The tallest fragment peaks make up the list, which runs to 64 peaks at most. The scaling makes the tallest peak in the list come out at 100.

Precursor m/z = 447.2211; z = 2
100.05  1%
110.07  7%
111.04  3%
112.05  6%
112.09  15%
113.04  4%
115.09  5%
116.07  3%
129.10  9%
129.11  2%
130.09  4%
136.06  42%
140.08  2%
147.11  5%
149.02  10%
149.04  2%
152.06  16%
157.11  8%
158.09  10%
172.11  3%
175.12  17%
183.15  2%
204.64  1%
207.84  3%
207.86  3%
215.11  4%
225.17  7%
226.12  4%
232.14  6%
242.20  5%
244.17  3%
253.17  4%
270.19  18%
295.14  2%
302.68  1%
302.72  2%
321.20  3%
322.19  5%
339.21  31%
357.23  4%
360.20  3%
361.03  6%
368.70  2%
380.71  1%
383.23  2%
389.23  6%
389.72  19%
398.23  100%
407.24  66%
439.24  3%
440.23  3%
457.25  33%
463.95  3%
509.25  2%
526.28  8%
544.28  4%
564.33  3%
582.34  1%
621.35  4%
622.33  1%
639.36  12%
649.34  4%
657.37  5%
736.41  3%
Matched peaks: 175.12 [y1+], 232.14 [y2+], 360.20 [y3+], 457.25 [y4+], 270.19 [b2+], 157.11 [y1-H2O+], 158.09 [y1-NH3+], 215.11 [y2-NH3+], 439.24 [y4-H2O+], 440.23 [y4-NH3+], 526.28 [y5-H3PO4+], 639.36 [y6-H3PO4+], 253.17 [b2-NH3+], 339.21 [b3-H3PO4+], 564.33 [b5-H3PO4+], 621.35 [b6-H3PO4+], 129.11 [a1+], 242.20 [a2+], 398.23 [parent-H3PO4++], 226.12 [internal-PQ], 112.09 [immonium R-NH3]
What it could be: {"RLS[Phospho]PQGR": 0.90}
Modified residues: phosphorylation on S3
Chemical formula: C33H61N14O13P
Theoretical neutral mass: 892.4280 Da
Backbone bonds with an ion: 5 of 6

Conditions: The sample under study is from Neurospora crassa. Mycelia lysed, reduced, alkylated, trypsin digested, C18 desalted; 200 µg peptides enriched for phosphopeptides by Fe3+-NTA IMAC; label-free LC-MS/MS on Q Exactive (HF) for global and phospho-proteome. Experimental condition: strain: FGSC 2489; genotype: wild type; medium: Vogel's salts, pre-grown on 2% sucrose; treatment: glucomannodextrins; dose: 2 mM; time: 2 minute; extract: IMAC phosphopeptide enrichment. The protease here was trypsin.